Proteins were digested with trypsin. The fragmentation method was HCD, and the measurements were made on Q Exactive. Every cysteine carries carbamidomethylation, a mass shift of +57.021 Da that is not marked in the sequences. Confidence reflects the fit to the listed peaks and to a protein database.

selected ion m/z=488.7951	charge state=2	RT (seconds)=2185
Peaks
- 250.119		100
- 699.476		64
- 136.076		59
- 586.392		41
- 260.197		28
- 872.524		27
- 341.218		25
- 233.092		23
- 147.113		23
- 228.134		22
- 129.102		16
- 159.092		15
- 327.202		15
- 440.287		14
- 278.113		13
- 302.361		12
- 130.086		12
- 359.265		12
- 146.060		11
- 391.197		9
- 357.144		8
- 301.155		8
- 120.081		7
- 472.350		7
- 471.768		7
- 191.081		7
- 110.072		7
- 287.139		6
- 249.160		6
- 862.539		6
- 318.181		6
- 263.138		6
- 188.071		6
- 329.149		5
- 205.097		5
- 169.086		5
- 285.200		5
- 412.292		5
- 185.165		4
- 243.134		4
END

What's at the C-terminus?
K (lysine).

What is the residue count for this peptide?
The peptide has 8 residues.

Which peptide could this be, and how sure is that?
NYLNLVLK [99%]

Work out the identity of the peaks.
129.102 is y1-H2O+, 130.086 is y1-NH3+, 136.076 is imm. Y, 147.113 is y1+, 228.134 is internal LN, 250.119 is a2+, 260.197 is y2+, 278.113 is b2+, 327.202 is internal NLV, 341.218 is internal LNL, 359.265 is y3+, 391.197 is b3+, 440.287 is internal LNLV, 472.350 is y4+, 586.392 is y5+, 699.476 is y6+, 862.539 is y7+

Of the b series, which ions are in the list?
b2 and b3.